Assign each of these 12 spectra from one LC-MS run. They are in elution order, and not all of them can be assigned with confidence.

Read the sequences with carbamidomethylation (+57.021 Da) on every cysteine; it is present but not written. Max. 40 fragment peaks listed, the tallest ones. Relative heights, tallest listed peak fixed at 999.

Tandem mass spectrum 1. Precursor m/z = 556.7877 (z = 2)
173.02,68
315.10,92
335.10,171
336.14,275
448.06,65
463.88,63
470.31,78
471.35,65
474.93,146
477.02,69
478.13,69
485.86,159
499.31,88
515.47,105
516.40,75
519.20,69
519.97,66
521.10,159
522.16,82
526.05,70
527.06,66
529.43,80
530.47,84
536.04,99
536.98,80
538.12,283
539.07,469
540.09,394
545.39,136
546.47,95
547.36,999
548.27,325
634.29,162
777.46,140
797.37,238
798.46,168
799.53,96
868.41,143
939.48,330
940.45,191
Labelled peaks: 173.02 b_2; 315.10 b_4; 335.10 y_3; 470.31 y_9^2; 478.13 b_5; 519.20 y_5; 547.36 p-H2O^2; 634.29 y_6; 777.46 b_8; 797.37 y_7; 868.41 y_8; 939.48 y_9; 940.45 y_9 iso1
Putative peptide: ATAAYDALSTK via the M+1 peak (prob. 99%)

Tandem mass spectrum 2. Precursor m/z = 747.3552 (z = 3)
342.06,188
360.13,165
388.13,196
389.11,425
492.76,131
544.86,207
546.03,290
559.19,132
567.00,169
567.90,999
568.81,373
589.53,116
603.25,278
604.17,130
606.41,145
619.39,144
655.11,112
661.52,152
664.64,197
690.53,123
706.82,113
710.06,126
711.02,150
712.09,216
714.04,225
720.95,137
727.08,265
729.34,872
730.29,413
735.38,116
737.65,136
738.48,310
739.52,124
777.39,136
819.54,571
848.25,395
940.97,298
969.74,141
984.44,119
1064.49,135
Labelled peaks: 342.06 y_3-H2O; 360.13 y_3; 492.76 y_11^2; 546.03 y_5; 603.25 y_6; 604.17 y_6 iso1; 819.54 b_19^2; 848.25 b_20^2; 940.97 b_22^2; 969.74 b_23^2; 984.44 y_11
Putative peptide: KVEDGEGAAAAADAPAAAAGGEGQR (prob. 60%); or EDDAKEAVSKATM[+15.9949]ALSMAEAR (prob. 5%)

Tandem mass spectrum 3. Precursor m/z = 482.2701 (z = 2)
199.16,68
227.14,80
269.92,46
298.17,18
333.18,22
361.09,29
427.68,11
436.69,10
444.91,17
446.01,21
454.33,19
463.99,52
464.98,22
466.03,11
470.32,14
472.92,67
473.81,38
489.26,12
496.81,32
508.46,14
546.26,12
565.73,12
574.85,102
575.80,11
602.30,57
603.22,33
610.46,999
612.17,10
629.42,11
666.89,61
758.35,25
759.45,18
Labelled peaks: 333.18 a_4; 361.09 b_4; 472.92 p-H2O^2; 602.30 y_5; 758.35 y_7
Putative peptide: GFGVIDNIK via the M+1 peak (prob. 50%)

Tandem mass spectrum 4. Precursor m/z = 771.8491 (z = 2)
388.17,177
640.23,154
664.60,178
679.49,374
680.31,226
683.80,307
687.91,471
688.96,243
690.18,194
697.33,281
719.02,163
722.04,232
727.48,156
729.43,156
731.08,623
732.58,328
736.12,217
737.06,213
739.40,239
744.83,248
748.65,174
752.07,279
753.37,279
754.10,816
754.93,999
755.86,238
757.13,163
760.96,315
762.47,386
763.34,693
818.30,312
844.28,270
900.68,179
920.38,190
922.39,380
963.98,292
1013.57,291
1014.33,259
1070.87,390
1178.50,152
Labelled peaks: 664.60 y_11^2; 679.49 b_6; 732.58 y_6; 762.47 p-H2O^2
Putative peptide: LTFSDDMESNLNR via the M+1 peak (prob. 40%)

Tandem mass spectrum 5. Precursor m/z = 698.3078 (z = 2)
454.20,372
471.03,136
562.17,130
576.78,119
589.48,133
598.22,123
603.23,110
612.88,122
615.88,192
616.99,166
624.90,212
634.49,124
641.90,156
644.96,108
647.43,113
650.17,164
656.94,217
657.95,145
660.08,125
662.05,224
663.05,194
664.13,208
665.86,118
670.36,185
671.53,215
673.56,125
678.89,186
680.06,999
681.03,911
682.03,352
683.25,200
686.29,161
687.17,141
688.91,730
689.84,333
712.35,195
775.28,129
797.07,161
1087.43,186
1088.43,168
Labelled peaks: 688.91 p-H2O^2; 712.35 y_6; 1087.43 y_9
Putative peptide: FCFEVSTGEYR via the M+1 peak (prob. 35%)

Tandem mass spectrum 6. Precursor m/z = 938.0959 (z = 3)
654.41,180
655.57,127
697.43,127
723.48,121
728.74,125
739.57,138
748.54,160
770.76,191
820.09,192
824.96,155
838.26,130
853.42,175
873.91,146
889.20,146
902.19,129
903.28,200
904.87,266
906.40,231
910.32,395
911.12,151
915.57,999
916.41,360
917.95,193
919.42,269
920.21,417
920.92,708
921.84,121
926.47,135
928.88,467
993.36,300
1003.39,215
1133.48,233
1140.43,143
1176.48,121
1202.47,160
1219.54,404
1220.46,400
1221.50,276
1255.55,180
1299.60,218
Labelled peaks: 853.42 b_9; 906.40 y_8; 910.32 b_17^2; 993.36 y_9; 1133.48 b_21^2; 1140.43 y_10; 1219.54 b_23^2; 1255.55 y_11; 1299.60 y_24^2
Putative peptide: TLGTGQAHSNDFSQIN[+0.9840]FSDEDATLDK (prob. 40%); or TLGTGQAHSNDFSQINFSDEDATLDK via the M+1 peak (prob. 25%); or TLGTGQAHSN[+0.9840]DFSQINFSDEDATLDK (prob. 10%)

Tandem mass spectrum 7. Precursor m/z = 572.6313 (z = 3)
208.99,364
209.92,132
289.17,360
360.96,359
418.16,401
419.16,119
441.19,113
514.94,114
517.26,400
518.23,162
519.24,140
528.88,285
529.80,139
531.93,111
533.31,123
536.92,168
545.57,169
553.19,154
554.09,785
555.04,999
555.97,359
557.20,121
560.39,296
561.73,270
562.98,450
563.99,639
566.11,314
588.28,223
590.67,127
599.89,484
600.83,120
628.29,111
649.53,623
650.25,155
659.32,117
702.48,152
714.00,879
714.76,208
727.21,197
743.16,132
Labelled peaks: 289.17 y_3; 418.16 y_4; 419.16 y_4 iso1; 441.19 b_4-NH3; 517.26 y_5; 518.23 y_5 iso1; 528.88 b_10^2; 588.28 y_6; 599.89 b_12^2; 649.53 b_13^2; 659.32 y_7; 714.00 b_14^2
Putative peptide: KLESLPADMAAAVEGGR via the M+1 peak (prob. 90%)

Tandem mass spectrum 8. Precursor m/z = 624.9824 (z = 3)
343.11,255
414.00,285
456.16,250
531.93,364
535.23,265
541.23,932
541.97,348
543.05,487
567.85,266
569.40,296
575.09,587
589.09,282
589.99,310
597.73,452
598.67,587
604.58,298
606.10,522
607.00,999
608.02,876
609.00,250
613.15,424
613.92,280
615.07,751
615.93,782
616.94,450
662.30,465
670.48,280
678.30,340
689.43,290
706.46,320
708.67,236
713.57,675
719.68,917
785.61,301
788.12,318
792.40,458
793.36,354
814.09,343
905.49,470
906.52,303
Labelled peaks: none
Putative peptide: no confident match

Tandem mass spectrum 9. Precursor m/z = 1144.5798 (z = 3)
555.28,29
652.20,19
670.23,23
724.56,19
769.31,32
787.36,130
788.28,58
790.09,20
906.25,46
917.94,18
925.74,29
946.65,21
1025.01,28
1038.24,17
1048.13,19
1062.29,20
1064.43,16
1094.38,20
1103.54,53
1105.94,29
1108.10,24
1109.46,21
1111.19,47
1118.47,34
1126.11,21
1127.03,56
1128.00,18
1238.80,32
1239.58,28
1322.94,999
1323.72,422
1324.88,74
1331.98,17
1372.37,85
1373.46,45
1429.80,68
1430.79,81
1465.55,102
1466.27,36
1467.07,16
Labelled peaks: 555.28 b_6-H2O; 670.23 b_7-H2O; 787.36 b_8; 788.28 b_8 iso1; 1238.80 y_26^2; 1322.94 y_28^2; 1372.37 y_29^2; 1429.80 y_30^2; 1465.55 y_31^2
Putative peptide: STDVVADVPAPEVAAAADPVVETTAEPAAGDAKPAK via the M+1 peak (prob. 60%)

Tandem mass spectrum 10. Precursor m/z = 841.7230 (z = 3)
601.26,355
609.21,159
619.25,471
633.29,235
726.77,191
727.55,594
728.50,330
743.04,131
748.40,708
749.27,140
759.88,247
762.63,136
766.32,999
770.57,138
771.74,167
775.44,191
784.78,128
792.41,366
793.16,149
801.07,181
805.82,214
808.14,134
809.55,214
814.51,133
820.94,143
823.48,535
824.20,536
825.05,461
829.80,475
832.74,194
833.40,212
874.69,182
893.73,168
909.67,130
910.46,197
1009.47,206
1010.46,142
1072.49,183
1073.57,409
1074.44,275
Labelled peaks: 633.29 y_6; 775.44 y_8; 1009.47 b_20^2; 1072.49 y_11-H2O
Putative peptide: EENQSPAYALSEIDEAAAGAETQK via the M+1 peak (prob. 60%)

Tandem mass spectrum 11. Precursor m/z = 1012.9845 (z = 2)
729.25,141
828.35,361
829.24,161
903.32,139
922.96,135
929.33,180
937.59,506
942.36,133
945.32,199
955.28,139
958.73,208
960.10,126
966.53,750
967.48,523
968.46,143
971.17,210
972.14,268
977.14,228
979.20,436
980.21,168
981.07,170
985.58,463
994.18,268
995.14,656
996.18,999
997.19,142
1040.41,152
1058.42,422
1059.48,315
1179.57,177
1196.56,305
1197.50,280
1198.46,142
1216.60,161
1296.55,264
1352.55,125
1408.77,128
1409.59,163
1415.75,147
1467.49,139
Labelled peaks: 729.25 b_7; 828.35 b_8; 829.24 b_8 iso1; 929.33 b_9; 966.53 y_8; 967.48 y_8 iso1; 1040.41 b_10-H2O; 1058.42 b_10; 1059.48 b_10 iso1; 1179.57 y_10-NH3; 1196.56 y_10; 1197.50 y_10 iso1; 1408.77 y_12
Putative peptide: DPNTGMLVTEPPVMFYGR via the M+1 peak (prob. 85%)

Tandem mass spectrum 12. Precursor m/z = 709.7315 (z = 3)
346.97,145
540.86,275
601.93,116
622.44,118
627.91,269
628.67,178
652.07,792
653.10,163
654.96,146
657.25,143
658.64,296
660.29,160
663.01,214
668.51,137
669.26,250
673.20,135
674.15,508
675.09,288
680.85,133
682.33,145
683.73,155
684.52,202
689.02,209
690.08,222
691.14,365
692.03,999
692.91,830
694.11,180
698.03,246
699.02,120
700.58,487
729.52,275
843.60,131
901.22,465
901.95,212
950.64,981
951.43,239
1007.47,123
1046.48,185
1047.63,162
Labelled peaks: 540.86 b_10^2; 601.93 y_10^2; 658.64 y_11^2; 669.26 b_6; 729.52 y_13^2; 901.22 y_16^2; 950.64 y_17^2; 1007.47 y_18^2; 1046.48 y_9
Putative peptide: LLVDDIAALRPTVFCAVPR via the M+1 peak (prob. 99%)

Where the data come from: The peptides result from digestion with trypsin. Fragment ions were generated by CID. Fragment m/z values are accurate only to about 0.5.